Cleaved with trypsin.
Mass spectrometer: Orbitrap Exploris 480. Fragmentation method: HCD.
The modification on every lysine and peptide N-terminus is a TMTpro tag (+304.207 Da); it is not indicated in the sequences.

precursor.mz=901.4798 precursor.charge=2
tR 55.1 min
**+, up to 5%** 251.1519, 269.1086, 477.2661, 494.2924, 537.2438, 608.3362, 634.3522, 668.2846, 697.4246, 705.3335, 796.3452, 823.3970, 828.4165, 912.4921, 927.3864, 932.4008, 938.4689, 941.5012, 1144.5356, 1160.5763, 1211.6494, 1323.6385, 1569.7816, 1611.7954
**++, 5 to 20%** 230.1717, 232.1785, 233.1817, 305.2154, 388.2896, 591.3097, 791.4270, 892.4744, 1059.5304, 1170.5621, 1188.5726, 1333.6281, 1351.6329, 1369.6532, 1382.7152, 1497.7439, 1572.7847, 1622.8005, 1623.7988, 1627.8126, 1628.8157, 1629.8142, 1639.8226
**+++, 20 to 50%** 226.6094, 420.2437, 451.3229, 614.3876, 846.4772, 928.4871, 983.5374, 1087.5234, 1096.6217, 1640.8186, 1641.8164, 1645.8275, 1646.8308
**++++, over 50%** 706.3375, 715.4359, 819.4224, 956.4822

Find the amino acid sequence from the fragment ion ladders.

The neutral mass of the precursor (m/z 901.4798, 2+) is 1800.945 Da.

The y series is read from the C-terminus and starts from water plus a proton (19.018):
y1 451.3229: +432.3051 = K(+304.21)
y2 614.3876: +163.0647 = Y
y3 715.4359: +101.0483 = T
y4 846.4772: +131.0413 = M
y5 983.5374: +137.0602 = H
y6 1096.6217: +113.0843 = L/I
y7 1211.6494: +115.0277 = D
y9 1382.7152: +171.0658 = a gap that may be G + N (this step gives no order)
Subtracting the last y ion from MH+: 419.24 = D with the terminal +304.21

b series, read from the N-terminus, starting from a proton (1.007):
b1 420.2437: +419.2364 = D with the terminal +304.21
b2 477.2661: +57.0224 = G
b3 591.3097: +114.0436 = N
b4 706.3375: +115.0278 = D
b5 819.4224: +113.0849 = L/I
b6 956.4822: +137.0598 = H
b7 1087.5234: +131.0412 = M
b8 1188.5726: +101.0492 = T
b9 1351.6329: +163.0603 = Y
Last b ion to MH+ minus water: 432.31 = K(+304.21)

DGNDLHMTYK matches; calculated mass 1800.933 Da. The masses do not tell L from I, so that choice is not read from the ladders.

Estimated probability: 99%
Fragment assignments: {"y1 +K": 451.3229, "y2 +Y": 614.3876, "y3 +T": 715.4359, "y4 +M": 846.4772, "y5 +H": 983.5374, "y6 +L": 1096.6217, "y7 +D": 1211.6494, "y9 +GN": 1382.7152, "b1 +D": 420.2437, "b2 +G": 477.2661, "b3 +N": 591.3097, "b4 +D": 706.3375, "b5 +L": 819.4224, "b6 +H": 956.4822, "b7 +M": 1087.5234, "b8 +T": 1188.5726, "b9 +Y": 1351.6329, "y3-H2O": 697.4246, "b6-H2O": 938.4689, "b8-H2O": 1170.5621, "b9-H2O": 1333.6281, "a5": 791.4270, "a6": 928.4871, "a7": 1059.5304, "a8": 1160.5763, "a9": 1323.6385, "p-H2O++": 892.4744, "int LH": 251.1519, "int HM": 269.1086, "tag ion": 305.2154}